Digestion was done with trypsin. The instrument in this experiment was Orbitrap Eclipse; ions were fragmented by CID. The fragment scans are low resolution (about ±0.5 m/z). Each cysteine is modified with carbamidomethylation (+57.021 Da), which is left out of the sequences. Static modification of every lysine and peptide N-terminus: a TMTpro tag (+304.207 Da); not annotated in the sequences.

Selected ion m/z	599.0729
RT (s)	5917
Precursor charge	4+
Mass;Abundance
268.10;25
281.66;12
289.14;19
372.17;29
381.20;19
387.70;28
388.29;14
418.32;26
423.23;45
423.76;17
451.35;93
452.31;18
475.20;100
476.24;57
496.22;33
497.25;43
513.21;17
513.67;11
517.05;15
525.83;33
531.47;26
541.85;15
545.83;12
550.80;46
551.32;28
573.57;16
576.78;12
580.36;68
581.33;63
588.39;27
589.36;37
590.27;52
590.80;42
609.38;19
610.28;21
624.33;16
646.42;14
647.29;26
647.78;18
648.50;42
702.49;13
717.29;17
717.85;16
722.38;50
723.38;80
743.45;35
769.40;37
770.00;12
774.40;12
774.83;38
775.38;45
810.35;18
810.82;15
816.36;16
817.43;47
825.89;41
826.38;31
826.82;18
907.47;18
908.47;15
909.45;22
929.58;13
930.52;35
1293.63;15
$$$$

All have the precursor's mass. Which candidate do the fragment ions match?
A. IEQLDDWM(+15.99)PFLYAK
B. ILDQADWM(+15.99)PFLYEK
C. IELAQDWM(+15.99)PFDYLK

(B)
Matched ions (b and y): 2 for A, 14 for B and 2 for C.

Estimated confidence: very strong
Identified fragments: 451.35 is y1 | 580.36 is y2 | 550.80 is y6(2+) | 775.38 is y9(2+) | 825.89 is b11(2+) | 769.40 is b10(2+) | 743.45 is y3 | 647.29 is b8(2+) | 418.32 is b1 | 531.47 is b2 | 452.31 is y1 isotope | 907.47 is b12(2+) | 810.35 is y10(2+) | 717.29 is y8(2+) | 624.33 is y7(2+) | 1293.63 is b8 | 646.42 is b3 | 774.40 is b4